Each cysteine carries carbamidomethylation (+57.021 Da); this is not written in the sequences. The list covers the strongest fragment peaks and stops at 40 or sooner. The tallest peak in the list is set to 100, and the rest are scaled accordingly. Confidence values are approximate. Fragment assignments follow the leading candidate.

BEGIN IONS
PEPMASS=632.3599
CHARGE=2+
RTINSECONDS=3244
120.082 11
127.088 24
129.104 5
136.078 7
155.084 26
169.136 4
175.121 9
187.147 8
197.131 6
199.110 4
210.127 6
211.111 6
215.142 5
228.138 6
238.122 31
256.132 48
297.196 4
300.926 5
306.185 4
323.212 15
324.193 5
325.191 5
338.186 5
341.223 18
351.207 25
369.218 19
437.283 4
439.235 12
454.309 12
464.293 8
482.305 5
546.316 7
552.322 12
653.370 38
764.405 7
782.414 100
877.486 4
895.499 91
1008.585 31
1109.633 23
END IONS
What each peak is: 782.414: y6+, 895.499: y7+, 256.132: b3+, 653.370: y5+, 1008.585: y8+, 238.122: b3-H2O+, 155.084: b2+, 351.207: b4-H2O+, 127.088: a2+, 1109.633: y9+, 369.218: b4+, 341.223: a4+, 439.235: y3+, 552.322: y4+, 454.309: a5+, 175.121: y1+, 464.293: b5-H2O+, 187.147: internal TL-CO, 546.316: y9-H2O++, 136.078: Y immonium, 764.405: y6-H2O+, 228.138: a3+, 197.131: internal TL-H2O, 215.142: internal TL, 338.186: y2+, 482.305: b5+, 199.110: internal PT, 877.486: y7-H2O+
Ranked matches: {"GPTLIETLTYR": 0.99}
Mods: none; Elemental formula: C57H94N14O18; Theoretical neutral mass: 1262.6871 Da; Backbone bonds with an ion: 9 of 10; Neutral mass: 1262.705 Da; Specificity: one end was not made by the enzyme; Residues the ladder does not order: G1-P2

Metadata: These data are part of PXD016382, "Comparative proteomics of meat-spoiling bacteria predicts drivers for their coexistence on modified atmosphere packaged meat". Sample conditions: material: bacterial cells; medium: meat simulation medium; time: exponential growth phase. Proteolytic enzyme: trypsin. How were the spectra acquired? On Q Exactive HF-X, using HCD.